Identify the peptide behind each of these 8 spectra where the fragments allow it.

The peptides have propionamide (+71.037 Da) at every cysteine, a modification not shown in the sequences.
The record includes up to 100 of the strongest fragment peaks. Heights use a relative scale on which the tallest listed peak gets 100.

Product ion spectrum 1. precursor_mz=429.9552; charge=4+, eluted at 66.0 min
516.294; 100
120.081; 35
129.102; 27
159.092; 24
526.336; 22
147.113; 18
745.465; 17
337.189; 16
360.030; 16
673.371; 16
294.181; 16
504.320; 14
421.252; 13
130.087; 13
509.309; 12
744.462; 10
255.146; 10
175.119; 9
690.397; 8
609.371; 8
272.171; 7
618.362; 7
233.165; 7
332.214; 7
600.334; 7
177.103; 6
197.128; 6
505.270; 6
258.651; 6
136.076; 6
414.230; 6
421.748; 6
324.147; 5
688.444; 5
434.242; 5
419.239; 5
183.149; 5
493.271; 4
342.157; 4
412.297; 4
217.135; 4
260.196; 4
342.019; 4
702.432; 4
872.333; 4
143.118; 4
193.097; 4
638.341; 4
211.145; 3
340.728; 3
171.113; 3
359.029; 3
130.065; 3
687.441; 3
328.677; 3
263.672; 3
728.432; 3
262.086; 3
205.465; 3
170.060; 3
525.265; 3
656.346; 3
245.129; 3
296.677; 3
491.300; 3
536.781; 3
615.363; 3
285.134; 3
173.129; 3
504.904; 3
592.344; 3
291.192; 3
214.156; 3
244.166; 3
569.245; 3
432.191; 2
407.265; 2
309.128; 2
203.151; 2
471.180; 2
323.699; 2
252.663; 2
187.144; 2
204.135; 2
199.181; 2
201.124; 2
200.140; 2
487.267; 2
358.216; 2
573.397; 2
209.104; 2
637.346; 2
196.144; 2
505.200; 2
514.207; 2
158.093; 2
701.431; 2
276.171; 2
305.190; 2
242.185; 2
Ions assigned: 147.113 is y(1); 294.181 is y(2); 407.265 is y(3); 204.135 is y(3)++; 504.320 is y(4); 252.663 is y(4)++; 690.397 is y(5); 414.230 is y(6)++; 493.271 is y(8)++; 536.781 is y(9)++; 504.904 is y(12)+++; 342.157 is b(3); 514.207 is b(9)++; 129.102 is y(1)-H2O; 130.087 is y(1)-NH3; 276.171 is y(2)-H2O; 673.371 is y(5)-NH3; 337.189 is y(5)-NH3++; 324.147 is b(3)-H2O; 872.333 is b(8)-H2O; 505.200 is b(9)-H2O++; 177.103 is a(2); 120.081 is Imm-F; 159.092 is Imm-W
Peptide call: GFHCESSAHWPIFK, firm, 99%
Calculated monoisotopic mass: 1715.7878 Da; Error: +2.2 ppm; Bonds covered: 10 of 13; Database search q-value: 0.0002; Neutral mass: 1715.792 Da; Stretches of unproven order: G1-F2, C4-E5, S7-A8

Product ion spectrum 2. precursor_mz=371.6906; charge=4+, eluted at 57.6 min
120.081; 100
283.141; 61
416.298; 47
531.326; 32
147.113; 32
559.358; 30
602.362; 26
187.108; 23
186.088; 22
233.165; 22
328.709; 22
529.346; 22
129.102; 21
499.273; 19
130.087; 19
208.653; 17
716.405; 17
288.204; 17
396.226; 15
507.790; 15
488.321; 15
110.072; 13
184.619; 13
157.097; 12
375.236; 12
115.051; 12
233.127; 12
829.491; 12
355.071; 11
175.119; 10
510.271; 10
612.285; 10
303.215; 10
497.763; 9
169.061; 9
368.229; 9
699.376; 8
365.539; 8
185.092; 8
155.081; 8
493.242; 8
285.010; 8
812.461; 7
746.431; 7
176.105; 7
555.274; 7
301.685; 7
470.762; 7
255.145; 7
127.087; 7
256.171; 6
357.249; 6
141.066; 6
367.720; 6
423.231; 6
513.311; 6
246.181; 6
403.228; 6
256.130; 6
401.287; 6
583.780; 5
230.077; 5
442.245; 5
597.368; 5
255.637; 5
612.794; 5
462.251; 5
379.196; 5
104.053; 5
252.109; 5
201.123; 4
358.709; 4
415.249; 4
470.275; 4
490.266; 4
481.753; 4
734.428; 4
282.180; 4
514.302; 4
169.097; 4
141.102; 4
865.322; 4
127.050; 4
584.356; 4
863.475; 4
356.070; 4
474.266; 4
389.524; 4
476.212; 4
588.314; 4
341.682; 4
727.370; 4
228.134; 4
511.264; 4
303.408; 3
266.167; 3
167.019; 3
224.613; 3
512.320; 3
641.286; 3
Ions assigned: 147.113 is y(1); 246.181 is y(2); 597.368 is y(5); 734.428 is y(6); 367.720 is y(6)++; 863.475 is y(7); 497.763 is y(8)++; 555.274 is y(9)++; 583.780 is y(10)++; 389.524 is y(10)+++; 612.285 is y(11)++; 129.102 is y(1)-H2O; 130.087 is y(1)-NH3; 358.709 is y(6)-H2O++; 423.231 is y(7)-H2O++; 233.165 is a(2); 228.134 is int LGG; 230.077 is int GGD; 104.053 is Imm-M; 110.072 is Imm-H; 120.081 is Imm-F
Peptide call: FLGGDMEHTHLVK, firm, 99%
Calculated monoisotopic mass: 1482.7289 Da; Error: +2.9 ppm; Bonds covered: 9 of 12; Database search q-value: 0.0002; Neutral mass: 1482.733 Da; Stretches of unproven order: F1-L2, T9-L11

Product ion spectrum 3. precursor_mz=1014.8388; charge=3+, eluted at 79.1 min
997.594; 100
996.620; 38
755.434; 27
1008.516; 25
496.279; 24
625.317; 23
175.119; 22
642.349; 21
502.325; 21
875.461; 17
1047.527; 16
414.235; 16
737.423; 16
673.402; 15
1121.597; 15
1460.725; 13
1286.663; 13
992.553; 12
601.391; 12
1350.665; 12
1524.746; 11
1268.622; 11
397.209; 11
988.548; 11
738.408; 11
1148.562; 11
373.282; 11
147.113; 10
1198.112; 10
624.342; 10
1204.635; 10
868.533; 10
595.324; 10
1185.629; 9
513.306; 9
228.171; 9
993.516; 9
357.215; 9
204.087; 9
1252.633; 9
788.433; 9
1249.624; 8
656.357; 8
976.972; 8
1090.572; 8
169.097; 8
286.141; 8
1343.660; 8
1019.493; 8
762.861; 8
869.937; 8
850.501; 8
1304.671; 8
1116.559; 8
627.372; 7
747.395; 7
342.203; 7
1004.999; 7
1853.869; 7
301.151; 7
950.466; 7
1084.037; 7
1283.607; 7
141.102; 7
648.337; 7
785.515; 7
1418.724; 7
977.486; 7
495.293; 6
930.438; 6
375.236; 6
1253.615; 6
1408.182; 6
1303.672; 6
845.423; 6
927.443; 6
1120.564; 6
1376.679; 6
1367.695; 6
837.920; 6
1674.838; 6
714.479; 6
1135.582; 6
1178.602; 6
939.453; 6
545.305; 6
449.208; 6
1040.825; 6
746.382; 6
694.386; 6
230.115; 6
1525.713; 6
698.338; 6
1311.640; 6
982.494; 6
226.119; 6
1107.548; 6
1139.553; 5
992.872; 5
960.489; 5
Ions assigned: 175.119 is y(1); 545.305 is y(4); 673.402 is y(5); 788.433 is y(6); 875.461 is y(7); 988.548 is y(8); 1135.582 is y(9); 1249.624 is y(10); 625.317 is y(10)++; 1350.665 is y(11); 762.861 is y(12)++; 869.937 is y(14)++; 1853.869 is y(15); 927.443 is y(15)++; 976.972 is y(16)++; 1084.037 is y(18)++; 1148.562 is y(19)++; 1198.112 is y(20)++; 1343.660 is y(22)++; 1408.182 is y(23)++; 228.171 is b(2); 357.215 is b(3); 648.337 is b(5); 747.395 is b(6); 977.486 is b(8); 1090.572 is b(9); 595.324 is b(10)++; 1304.671 is b(11); 1185.629 is y(10)-CH4SO; 1460.725 is y(12)-CH4SO; 1116.559 is y(19)-CH4SO++; 1139.553 is y(19)-H2O++; 1253.615 is y(21)-NH3++; 1286.663 is b(11)-H2O; 1674.838 is b(14)-H2O; 837.920 is b(14)-H2O++; 1019.493 is b(17)-NH3++; 993.516 is prec-CH4SO+++
Peptide call: VKEYQVETIVDTLCTNM(+15.99)LSDKEQLR, firm, 99%
Calculated monoisotopic mass: 3041.5049 Da; Error: -3.4 ppm; Bonds covered: 19 of 24; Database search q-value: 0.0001; Neutral mass: 3041.495 Da; Stretches of unproven order: V1-K2, Y4-Q5, T12-L13, E22-L24

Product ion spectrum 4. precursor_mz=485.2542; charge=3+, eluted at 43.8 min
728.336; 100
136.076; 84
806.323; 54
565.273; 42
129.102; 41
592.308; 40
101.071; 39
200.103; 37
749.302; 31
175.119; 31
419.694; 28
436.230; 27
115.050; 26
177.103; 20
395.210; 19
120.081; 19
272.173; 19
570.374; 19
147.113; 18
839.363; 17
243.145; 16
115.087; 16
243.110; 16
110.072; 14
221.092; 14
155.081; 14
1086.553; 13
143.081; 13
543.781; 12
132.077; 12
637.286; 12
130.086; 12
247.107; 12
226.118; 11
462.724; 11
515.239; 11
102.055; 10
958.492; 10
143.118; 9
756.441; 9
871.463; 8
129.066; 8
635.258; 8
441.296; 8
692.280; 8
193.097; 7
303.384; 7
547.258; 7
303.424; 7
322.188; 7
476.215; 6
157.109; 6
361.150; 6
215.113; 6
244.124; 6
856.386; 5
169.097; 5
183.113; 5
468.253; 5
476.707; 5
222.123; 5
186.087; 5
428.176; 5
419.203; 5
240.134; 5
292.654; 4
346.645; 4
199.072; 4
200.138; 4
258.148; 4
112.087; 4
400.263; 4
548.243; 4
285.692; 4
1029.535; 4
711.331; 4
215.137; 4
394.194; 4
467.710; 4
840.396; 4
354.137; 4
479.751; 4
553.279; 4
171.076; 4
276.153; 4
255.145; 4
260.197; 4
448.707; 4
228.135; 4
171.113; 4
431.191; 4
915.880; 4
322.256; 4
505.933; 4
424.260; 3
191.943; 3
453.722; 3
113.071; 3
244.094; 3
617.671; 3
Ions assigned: 175.119 is y(1); 272.173 is y(2); 400.263 is y(3); 570.374 is y(5); 285.692 is y(5)++; 756.441 is y(7); 871.463 is y(8); 436.230 is y(8)++; 958.492 is y(9); 479.751 is y(9)++; 1029.535 is y(10); 1086.553 is y(11); 543.781 is y(11)++; 592.308 is y(12)++; 143.081 is b(2); 200.103 is b(3); 157.109 is y(1)-H2O; 255.145 is y(2)-NH3; 565.273 is b(8)-H2O; 115.087 is a(2); 226.118 is int GAP; 244.094 is int ADG; 428.176 is int PGASD; 112.087 is Imm-R-NH3
Peptide call: AAGAPGASDADGLKPR, firm, 99%
Calculated monoisotopic mass: 1452.7321 Da; Error: +6.0 ppm; Bonds covered: 12 of 15; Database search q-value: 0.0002; Neutral mass: 1452.741 Da; Stretches of unproven order: A10-D11, G12-L13

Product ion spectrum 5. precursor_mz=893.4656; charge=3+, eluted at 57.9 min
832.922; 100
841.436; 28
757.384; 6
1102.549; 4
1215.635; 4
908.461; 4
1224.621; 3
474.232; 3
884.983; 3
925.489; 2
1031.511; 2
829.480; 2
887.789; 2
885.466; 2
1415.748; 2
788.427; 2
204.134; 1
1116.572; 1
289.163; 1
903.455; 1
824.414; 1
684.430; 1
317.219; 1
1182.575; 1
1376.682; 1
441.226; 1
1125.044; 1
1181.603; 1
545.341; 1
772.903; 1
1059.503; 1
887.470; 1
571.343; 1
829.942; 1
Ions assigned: 204.134 is y(2); 317.219 is y(3); 1125.044 is b(21)++; 1181.603 is b(22)++; 1059.503 is b(20)-H2O++; 887.470 is prec-H2O+++; 887.789 is prec-NH3+++
Peptide call: KPVGEVHSQFSTGHANSPCTIIIGK, tentative, 60%
Neutral mass: 2677.375 Da

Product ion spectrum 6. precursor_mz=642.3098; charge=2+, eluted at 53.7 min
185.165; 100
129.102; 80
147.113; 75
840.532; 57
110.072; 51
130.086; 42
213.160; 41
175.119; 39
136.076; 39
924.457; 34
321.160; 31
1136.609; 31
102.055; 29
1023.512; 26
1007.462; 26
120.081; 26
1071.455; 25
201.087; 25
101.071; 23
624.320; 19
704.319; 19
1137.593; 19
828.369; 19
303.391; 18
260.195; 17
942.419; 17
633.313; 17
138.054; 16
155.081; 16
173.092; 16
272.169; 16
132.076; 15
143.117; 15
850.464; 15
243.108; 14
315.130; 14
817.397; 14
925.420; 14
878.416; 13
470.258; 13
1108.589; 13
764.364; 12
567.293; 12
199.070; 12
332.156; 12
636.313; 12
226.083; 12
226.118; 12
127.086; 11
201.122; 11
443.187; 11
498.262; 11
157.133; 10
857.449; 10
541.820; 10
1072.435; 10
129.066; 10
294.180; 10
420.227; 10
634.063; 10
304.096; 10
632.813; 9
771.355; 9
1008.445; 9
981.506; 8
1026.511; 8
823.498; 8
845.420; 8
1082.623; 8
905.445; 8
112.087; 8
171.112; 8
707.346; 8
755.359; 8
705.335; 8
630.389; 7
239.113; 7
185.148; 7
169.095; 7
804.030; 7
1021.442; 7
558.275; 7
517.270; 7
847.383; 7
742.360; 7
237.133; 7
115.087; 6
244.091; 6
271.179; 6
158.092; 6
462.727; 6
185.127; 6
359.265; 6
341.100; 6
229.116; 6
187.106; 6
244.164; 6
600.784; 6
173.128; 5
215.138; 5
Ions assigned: 147.113 is y(1); 321.160 is y(2); 420.227 is y(3); 567.293 is y(4); 771.355 is y(6); 828.369 is y(7); 942.419 is y(8); 1071.455 is y(9); 213.160 is b(2); 129.102 is y(1)-H2O; 130.086 is y(1)-NH3; 878.416 is y(8)-CH4SO; 1007.462 is y(9)-CH4SO; 185.165 is a(2); 633.313 is prec-H2O++; 102.055 is Imm-E; 120.081 is Imm-F
Peptide call: LVENGGM(+15.99)FVCK, firm, 99%
Calculated monoisotopic mass: 1282.6050 Da; Error: +0.1 ppm; Bonds covered: 8 of 10; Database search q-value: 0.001; Neutral mass: 1282.605 Da; Stretches of unproven order: L1-V2, G6-M7

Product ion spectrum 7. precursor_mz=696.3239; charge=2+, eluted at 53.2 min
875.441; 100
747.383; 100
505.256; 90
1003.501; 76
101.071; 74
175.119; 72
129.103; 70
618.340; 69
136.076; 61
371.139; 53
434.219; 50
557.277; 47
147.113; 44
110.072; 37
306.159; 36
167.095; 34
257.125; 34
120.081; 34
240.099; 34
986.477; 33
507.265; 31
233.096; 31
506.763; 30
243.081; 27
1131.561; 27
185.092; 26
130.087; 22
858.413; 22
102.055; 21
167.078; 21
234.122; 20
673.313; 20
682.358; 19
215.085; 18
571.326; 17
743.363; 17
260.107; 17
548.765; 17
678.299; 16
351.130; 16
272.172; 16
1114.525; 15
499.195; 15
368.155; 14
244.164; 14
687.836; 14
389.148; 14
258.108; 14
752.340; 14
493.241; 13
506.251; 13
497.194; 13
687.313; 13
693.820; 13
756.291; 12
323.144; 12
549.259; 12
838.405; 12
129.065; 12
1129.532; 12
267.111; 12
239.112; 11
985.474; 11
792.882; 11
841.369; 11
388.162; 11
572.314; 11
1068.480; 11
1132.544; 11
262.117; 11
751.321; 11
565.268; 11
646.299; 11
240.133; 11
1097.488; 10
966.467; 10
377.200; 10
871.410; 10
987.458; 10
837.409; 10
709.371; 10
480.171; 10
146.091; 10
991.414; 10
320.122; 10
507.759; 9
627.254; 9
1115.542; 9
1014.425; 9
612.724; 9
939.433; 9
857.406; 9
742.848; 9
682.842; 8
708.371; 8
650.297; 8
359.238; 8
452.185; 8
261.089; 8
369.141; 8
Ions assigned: 175.119 is y(1); 306.159 is y(2); 434.219 is y(3); 505.256 is y(4); 618.340 is y(5); 747.383 is y(6); 875.441 is y(7); 1003.501 is y(8); 1131.561 is y(9); 261.089 is b(2); 389.148 is b(3); 858.413 is y(7)-NH3; 986.477 is y(8)-NH3; 1114.525 is y(9)-NH3; 557.277 is y(9)-H2O++; 243.081 is b(2)-H2O; 371.139 is b(3)-H2O; 499.195 is b(4)-H2O; 627.254 is b(5)-H2O; 1068.480 is b(9)-H2O; 102.055 is a(1); 233.096 is a(2); 687.313 is prec-H2O++; 240.099 is int QE-H2O; 257.125 is int QQ; 258.108 is int QE; 260.107 is int MQ; 101.071 is Imm-Q
Peptide call: EMQQQELAQMR, firm, 99%
Calculated monoisotopic mass: 1390.6333 Da; Error: -0.1 ppm; Bonds covered: 9 of 10; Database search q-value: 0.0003; Neutral mass: 1390.633 Da; Stretches of unproven order: E1-M2

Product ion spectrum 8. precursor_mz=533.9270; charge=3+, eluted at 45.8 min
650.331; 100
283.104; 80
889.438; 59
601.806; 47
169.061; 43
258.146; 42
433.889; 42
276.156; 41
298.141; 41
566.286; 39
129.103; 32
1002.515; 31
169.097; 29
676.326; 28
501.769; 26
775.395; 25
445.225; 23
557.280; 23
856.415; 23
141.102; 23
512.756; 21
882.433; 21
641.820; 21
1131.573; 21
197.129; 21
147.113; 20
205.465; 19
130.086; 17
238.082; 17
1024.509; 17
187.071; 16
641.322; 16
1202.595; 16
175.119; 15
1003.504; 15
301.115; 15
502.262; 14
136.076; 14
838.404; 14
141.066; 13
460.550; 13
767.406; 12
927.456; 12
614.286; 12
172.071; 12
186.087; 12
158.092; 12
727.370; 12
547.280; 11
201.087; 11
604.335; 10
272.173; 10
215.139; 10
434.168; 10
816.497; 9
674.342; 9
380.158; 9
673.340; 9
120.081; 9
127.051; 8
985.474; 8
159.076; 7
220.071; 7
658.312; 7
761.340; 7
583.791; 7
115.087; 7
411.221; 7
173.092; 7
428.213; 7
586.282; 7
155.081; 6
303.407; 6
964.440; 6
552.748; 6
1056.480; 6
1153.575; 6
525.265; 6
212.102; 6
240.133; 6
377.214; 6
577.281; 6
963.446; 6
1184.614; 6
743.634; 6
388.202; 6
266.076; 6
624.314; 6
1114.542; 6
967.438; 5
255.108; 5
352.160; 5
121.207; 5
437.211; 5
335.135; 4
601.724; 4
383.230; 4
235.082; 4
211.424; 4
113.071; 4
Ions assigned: 147.113 is y(1); 276.156 is y(2); 547.280 is y(4); 676.326 is y(5); 775.395 is y(6); 388.202 is y(6)++; 889.438 is y(7); 445.225 is y(7)++; 1002.515 is y(8); 501.769 is y(8)++; 1131.573 is y(9); 566.286 is y(9)++; 1202.595 is y(10); 601.806 is y(10)++; 650.331 is y(11)++; 433.889 is y(11)+++; 187.071 is b(2); 301.115 is b(3); 129.103 is y(1)-H2O; 130.086 is y(1)-NH3; 258.146 is y(2)-H2O; 658.312 is y(5)-H2O; 1114.542 is y(9)-NH3; 557.280 is y(9)-H2O++; 641.322 is y(11)-H2O++; 641.820 is y(11)-NH3++; 169.061 is b(2)-H2O; 283.104 is b(3)-H2O; 380.158 is b(4)-H2O; 159.076 is a(2); 141.102 is int PA-CO; 169.097 is int PA; 172.071 is int GN; 173.092 is int AE-CO; 201.087 is int AE; 212.102 is int NP; 298.141 is int PAE; 411.221 is int PAEI; 428.213 is int AEIN; 525.265 is int PAEIN
Peptide call: EGNPAEINVERDEK, firm, 99%
Calculated monoisotopic mass: 1598.7536 Da; Error: +3.5 ppm; Bonds covered: 11 of 13; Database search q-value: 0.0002; Neutral mass: 1598.759 Da; Stretches of unproven order: E1-G2, R11-D12

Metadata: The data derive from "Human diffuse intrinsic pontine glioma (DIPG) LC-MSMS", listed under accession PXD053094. The sample is from Homo sapiens. Recorded for this sample: material: anti-Flag immunoprecipitate from whole-cell lysate; extract: Flag affinity pull-down, SDS-PAGE gel bands. Digestion protease: trypsin. Which instrument and fragmentation? Q Exactive HF and HCD.